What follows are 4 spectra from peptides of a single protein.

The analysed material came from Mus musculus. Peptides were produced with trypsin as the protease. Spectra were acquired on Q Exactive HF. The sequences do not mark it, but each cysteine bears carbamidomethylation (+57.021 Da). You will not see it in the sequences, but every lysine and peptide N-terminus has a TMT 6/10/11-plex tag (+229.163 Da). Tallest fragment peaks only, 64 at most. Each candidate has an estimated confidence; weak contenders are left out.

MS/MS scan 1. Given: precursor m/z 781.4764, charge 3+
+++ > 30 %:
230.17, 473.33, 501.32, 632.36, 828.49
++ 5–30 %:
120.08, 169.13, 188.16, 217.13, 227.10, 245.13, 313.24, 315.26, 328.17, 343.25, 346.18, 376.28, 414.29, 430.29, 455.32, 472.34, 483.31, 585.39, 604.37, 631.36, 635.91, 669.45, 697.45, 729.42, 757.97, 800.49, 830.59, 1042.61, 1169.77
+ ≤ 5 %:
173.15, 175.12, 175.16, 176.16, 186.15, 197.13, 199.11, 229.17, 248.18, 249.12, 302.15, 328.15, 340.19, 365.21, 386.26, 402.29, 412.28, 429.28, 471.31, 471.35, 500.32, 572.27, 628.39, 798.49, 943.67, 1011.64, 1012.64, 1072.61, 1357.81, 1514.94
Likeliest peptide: LSAMPVPFTPELKPK
Estimated confidence: 99%
Lower-ranked matches: none close
Fragment matches:
120.08: imm(F)
169.13: int PV-CO
197.13: int PV
199.11: int TP
217.13: int PF-CO
227.10: int PE
230.17: whole tag
245.13: int PF
249.12: int FT
315.26: a1
328.15: int TPE
328.17: int PFT-H2O
340.19: int PEL
343.25: b1
346.18: int PFT
376.28: y1
402.29: a2
412.28: b2-H2O
430.29: b2
455.32: y2-H2O
471.35: int LK
472.34: y4++
473.33: y2
483.31: b3-H2O
501.32: b3
572.27: int PFTPE
585.39: y6++
604.37: a4
632.36: b4
635.91: y7++
697.45: int PELK
729.42: b5
757.97: y9++
798.49: y10-H2O++
800.49: a6
828.49: b6
830.59: y3
943.67: y4
1072.61: b8
1169.77: y6
1514.94: y9

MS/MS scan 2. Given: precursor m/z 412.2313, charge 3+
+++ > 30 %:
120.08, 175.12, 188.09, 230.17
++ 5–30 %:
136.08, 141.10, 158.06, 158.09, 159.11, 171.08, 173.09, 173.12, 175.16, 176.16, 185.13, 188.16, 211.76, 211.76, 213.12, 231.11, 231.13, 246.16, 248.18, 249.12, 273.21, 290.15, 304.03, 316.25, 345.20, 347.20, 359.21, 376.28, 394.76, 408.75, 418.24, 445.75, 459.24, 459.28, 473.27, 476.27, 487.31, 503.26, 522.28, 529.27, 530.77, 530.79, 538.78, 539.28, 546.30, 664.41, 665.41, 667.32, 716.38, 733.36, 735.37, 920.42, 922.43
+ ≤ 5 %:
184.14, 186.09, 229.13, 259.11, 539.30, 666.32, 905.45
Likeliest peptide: DGGKEDR
Estimated confidence: 99%
Lower-ranked matches: none close
Fragment matches:
158.09: y1-NH3
175.12: y1
230.17: whole tag
290.15: y2
345.20: b1
408.75: b4++
445.75: y6++
459.24: b3
473.27: b5++
522.28: b6-NH3++
530.79: b6++

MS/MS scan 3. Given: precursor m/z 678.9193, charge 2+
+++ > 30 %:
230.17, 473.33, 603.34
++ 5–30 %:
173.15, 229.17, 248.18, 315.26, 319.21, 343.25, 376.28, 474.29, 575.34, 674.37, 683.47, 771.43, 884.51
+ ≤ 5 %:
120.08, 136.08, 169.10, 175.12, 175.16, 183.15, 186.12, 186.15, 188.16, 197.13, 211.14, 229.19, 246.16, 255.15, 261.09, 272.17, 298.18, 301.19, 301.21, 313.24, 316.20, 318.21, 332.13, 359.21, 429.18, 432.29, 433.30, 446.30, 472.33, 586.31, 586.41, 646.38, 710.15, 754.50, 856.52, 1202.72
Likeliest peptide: IMEAPIPK
Estimated confidence: 99%
Lower-ranked matches: none close
Fragment matches:
169.10: int AP
183.15: int PI-CO
211.14: int PI
230.17: whole tag
261.09: int ME
315.26: a1
332.13: int MEA
343.25: b1
376.28: y1
429.18: int MEAP
446.30: a2
473.33: y2
474.29: b2
575.34: a3
586.41: y3
603.34: b3
646.38: a4
674.37: b4
683.47: y4
754.50: y5
771.43: b5
856.52: a6
884.51: b6

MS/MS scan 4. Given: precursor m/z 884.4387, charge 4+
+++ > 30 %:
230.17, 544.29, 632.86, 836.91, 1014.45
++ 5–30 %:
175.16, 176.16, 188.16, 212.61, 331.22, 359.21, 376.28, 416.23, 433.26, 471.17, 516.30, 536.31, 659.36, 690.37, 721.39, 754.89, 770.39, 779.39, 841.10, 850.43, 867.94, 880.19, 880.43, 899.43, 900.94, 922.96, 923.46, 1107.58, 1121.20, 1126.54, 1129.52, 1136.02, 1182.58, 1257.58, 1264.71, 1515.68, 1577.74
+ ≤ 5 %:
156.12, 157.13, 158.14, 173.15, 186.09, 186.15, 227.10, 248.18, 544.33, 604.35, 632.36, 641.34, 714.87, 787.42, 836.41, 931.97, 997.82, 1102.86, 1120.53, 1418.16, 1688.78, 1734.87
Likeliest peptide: EGQPEEDGKEDQPEEDGKEGQCK
Estimated confidence: 99%
Lower-ranked matches: none close
Fragment matches:
186.09: int GQ
227.10: int PE
230.17: whole tag
331.22: a1
359.21: b1
376.28: y1
416.23: b2
471.17: int PEED
516.30: a3
536.31: y2
544.29: b3
544.33: int GKE
604.35: y6++
632.86: y7++
641.34: b4
659.36: int EDGK
690.37: y8++
714.87: b9++
721.39: y4
754.89: y9++
770.39: b5
779.39: b10++
836.91: b11++
841.10: y16+++
850.43: y5
867.94: y11++
880.19: precursor-NH3++++
880.43: precursor-NH3++++ isotope
899.43: b6
900.94: b12++
922.96: y12-H2O++
923.46: y12-NH3++
931.97: y12++
997.82: y20+++
1014.45: b7
1136.02: b16++
1264.71: y7
1734.87: y11

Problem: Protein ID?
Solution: High mobility group nucleosome-binding domain-containing protein 5 (Hmgn5, Q9JL35).

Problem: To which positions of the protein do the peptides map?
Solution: LSAMPVPFTPELKPK (21-35), IMEAPIPK (84-91), EGQPEEDGKEDQPEEDGKEGQCK (309-331), DGGKEDR (356-362).

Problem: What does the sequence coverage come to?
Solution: 13% of the protein: 53 of 406 residues.